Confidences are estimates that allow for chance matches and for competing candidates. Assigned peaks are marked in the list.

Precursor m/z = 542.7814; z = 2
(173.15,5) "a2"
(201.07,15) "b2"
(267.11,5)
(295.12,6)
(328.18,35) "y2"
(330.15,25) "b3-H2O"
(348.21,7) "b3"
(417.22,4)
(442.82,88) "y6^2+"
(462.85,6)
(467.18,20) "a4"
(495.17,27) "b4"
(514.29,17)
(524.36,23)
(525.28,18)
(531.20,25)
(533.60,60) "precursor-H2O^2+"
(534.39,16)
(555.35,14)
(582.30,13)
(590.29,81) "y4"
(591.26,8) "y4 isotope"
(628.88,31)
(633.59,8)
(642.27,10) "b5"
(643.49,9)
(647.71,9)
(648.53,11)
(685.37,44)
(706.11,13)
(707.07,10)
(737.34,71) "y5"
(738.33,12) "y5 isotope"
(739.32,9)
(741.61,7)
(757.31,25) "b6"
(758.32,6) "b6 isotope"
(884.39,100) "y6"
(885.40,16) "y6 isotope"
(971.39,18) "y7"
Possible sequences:
- LSFFFDFR[Label:13C(6)] (prob. 99%)
Modified residues: a heavy SILAC label on R8
Monoisotopic mass: 1083.5485 Da
Mass error: -0.2 ppm
Share of listed intensity explained: 68%
Cleavages seen: 6 of 7
Protein: Fatty acid synthase (FASN, P49327)
Protein positions: 144-151
Species: Homo sapiens
Observed mass: 1083.548 Da
Residues the ladder does not order: F7-R8

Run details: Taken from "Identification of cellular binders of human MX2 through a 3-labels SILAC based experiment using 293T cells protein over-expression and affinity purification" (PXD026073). Sample: Homo sapiens. Sample details: strain: 293T; material: cell lysate; extract: streptavidin affinity purification. Proteins were subjected to digestion with trypsin. The mass spectrometer was LTQ Orbitrap Velos. Expect fragment mass errors of up to 0.5 m/z.